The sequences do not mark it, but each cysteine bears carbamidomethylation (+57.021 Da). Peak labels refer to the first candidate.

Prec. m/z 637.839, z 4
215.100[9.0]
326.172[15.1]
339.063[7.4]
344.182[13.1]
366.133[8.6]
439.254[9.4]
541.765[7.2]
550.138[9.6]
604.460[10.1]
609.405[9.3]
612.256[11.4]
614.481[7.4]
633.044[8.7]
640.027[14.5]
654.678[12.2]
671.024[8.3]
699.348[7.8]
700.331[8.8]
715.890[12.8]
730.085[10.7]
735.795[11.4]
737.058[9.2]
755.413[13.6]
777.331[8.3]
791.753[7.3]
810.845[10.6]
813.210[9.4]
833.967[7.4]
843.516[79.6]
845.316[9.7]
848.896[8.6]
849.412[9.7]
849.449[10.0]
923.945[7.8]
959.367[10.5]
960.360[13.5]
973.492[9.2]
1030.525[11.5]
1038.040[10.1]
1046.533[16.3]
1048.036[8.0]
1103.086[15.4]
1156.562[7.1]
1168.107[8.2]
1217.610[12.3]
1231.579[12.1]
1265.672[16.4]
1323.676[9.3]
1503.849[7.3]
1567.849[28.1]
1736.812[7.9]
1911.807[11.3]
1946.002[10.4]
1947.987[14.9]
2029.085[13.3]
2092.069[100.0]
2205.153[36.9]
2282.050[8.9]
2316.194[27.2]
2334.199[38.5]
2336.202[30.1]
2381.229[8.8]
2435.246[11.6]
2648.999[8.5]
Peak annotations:
- y17, 2092.069
- y7, 843.516
- y19, 2334.199
- y18, 2205.153
- y13, 1567.849
- y19-H2O, 2316.194
- y17++, 1046.533
- y18++, 1103.086
- b3-H2O, 326.172
- b3, 344.182
- y20, 2435.246
- b4-H2O, 439.254
- y5, 609.405
- y14++, 833.967
- y13-CH4SO, 1503.849
First choice: LTEIFDYVHNVM[+15.9949]NIPHHIIVK (confidence 90%)
Mods: oxidation on M12 | Calculated monoisotopic mass: 2547.3308 Da | Share of listed intensity explained: 45% | From protein: Transcription termination factor 3, mitochondrial (Mterf3, Q8R3J4) | Location: 325-345 | Species: Mus musculus

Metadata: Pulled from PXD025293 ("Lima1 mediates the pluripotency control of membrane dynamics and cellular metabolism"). The sample was obtained from Mus musculus. Proximity-biotinylated lysates (1 mg) digested with LysC/trypsin; biotinylated peptides enriched with anti-biotin antibody beads; C18 Stage tips; nanoElute C18 90 min gradient; timsTOF Pro positive mode PASEF. Enzyme used for proteolysis: trypsin. Instrument: timsTOF Pro. Fragment m/z values are singly charged equivalents where a charge could be assigned, and as recorded otherwise.